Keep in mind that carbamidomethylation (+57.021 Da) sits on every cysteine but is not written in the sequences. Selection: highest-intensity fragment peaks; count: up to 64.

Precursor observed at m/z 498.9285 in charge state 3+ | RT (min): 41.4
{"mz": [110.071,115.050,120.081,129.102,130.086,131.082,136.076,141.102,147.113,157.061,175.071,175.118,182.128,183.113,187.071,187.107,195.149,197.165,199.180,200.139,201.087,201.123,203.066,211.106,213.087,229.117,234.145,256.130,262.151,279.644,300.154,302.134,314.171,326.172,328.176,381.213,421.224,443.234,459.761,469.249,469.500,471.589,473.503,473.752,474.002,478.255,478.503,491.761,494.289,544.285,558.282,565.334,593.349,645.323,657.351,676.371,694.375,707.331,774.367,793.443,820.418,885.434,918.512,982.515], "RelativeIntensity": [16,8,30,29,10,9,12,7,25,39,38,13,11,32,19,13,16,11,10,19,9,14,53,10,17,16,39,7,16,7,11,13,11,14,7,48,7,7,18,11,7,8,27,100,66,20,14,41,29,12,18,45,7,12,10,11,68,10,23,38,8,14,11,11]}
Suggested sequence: QVEGVPDLVHVM[Oxidation]R
How sure: 90%
Theoretical neutral mass: 1493.7660 Da
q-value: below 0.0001
Protein match: Protein phosphatase 1A (Ppm1a, P49443)
Organism: Mus musculus
Observed mass: 1493.764 Da
Stretches of unproven order: Q1-V5, D7-L8, V11-M12
Ion assignments: 110.071 is immonium H | 175.118 is y1+ | 200.139 is a2+ | 211.106 is b2-NH3+ | 279.644 is y4++ | 421.224 is y3+ | 443.234 is y7++ | 459.761 is y8-CH4SO++ | 491.761 is y8++ | 558.282 is y4+ | 593.349 is y5-CH4SO+ | 657.351 is y5+ | 707.331 is b7-H2O+ | 820.418 is b8-H2O+ | 918.512 is y8-CH4SO+ | 982.515 is y8+
Apparently also in the isolation window: SDVEAIFSK, charge 2, m/z 498.25; its peaks: 147.113 is y1+ | 203.066 is b2+ | 234.145 is y2+ | 302.134 is b3+ | 381.213 is y3+ | 565.334 is y5+ | 694.375 is y6+ | 793.443 is y7+

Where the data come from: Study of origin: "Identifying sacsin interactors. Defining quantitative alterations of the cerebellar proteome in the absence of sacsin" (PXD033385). The study covers Homo sapiens and Mus musculus. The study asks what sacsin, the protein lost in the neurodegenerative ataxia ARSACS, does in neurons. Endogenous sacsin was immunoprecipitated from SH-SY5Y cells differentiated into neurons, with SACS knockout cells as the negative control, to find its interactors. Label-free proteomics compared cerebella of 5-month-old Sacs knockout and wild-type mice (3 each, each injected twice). Sample conditions: strain: C57BL/6; material: cerebellum; genotype: Sacs knockout; extract: whole tissue lysate (8 M urea); method: Orbitrap Exploris 480. For digestion, trypsin was used. Fragmentation technique: HCD.